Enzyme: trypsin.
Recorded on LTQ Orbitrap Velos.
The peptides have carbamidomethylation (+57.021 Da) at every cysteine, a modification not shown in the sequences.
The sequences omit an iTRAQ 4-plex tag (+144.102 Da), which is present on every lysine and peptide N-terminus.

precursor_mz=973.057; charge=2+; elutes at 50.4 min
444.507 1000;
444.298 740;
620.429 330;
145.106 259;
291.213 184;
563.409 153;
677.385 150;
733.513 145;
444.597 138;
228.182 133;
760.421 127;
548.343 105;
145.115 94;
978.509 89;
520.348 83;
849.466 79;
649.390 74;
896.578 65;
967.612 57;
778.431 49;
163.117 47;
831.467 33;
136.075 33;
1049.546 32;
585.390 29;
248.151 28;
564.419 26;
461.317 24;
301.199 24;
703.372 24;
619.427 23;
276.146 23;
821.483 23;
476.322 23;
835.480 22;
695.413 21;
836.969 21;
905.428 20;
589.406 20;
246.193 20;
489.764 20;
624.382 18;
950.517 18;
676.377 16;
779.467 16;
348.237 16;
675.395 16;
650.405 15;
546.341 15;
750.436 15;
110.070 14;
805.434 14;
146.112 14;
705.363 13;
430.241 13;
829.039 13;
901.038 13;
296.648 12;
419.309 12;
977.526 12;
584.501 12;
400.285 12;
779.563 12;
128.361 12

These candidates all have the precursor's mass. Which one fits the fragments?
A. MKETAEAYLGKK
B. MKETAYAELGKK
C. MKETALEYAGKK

A, sequence MKETAEAYLGKK. Ion types: b and y; matched: 13 for A, 10 for B and 9 for C.

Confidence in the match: probable
Labelled peaks:
136.075: imm. Y
248.151: a1
276.146: b1
291.213: y1
520.348: a2
548.343: b2
563.409: y2
620.429: y3
649.390: a3
677.385: b3
733.513: y4
750.436: a4
760.421: b4-H2O
778.431: b4
849.466: b5
896.578: y5
950.517: a6
967.612: y6
978.509: b6
1049.546: b7